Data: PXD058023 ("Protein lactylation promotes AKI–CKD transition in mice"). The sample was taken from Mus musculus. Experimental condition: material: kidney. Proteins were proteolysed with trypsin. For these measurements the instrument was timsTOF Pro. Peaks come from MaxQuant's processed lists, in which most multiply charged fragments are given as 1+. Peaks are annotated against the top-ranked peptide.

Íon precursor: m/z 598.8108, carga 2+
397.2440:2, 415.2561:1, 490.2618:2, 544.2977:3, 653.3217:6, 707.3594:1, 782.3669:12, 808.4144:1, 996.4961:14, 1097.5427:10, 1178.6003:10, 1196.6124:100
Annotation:
ion	m/z
y4	490.26
y5	653.32
y6	782.37
y7	996.50
y8	1097.54
b3	415.26
b4	544.30
b5	707.36
b6	808.41
b3-H2O	397.24
parent	1196.61
Best candidate: VTK[hydroxyisobutyryl]EYTQNK (very likely, 90%)
Modifications: hydroxyisobutyrylation on K3; Chemical formula: C52H85N13O19; Calculated monoisotopic mass: 1195.6085 Da; Precursor error: -1.2 ppm; Share of listed intensity explained: 94%; Backbone bonds with an ion: 6 of 8; Observed mass: 1195.607 Da